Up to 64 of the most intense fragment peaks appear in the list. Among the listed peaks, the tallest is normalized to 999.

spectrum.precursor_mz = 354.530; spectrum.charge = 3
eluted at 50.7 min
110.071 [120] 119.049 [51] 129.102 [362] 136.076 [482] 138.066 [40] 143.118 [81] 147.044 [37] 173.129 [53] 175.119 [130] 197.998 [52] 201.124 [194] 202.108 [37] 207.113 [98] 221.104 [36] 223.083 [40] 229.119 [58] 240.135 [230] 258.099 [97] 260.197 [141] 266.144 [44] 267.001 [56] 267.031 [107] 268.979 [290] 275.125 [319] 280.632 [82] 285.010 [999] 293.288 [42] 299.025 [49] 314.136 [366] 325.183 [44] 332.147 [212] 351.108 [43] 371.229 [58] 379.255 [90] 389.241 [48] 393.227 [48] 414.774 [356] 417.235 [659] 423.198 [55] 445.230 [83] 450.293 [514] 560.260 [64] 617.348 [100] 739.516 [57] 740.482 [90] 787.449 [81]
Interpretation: HHGIDLEKI [99%]
Modifications: none; Chemical formula: C47H76N14O14; Cleavages seen: 6 of 8; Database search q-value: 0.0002; Protein: Aspartate--tRNA ligase, cytoplasmic (DARS1, P14868); Precursor neutral mass: 1060.568 Da; Order not shown by the fragments: K8-I9
Peak annotations: a4 = 417.24; b3-H2O = 314.14; b2 = 275.13; b3 = 332.15; y2 = 260.20; immonium H = 110.07; y5 = 617.35; b4 = 445.23; b5++ = 280.63; y7 = 787.45; b5 = 560.26; y3-H2O = 371.23; HGID internal = 423.20; y3 = 389.24; b2++ = 138.07

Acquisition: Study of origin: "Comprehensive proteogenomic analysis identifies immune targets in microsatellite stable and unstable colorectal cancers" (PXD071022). The sample was sourced from Homo sapiens. HLA class I immunopeptidomics of primary colorectal tumours was combined with matched RNA-seq. The aim was to find tumour-associated and aberrantly expressed tumour-specific antigens, and to test whether microsatellite-stable tumours are antigen poor compared with microsatellite-unstable ones. Each tumour gave one immunoprecipitation, injected twice. Digestion: none; peptides measured without protease treatment. The data come from Orbitrap Ascend.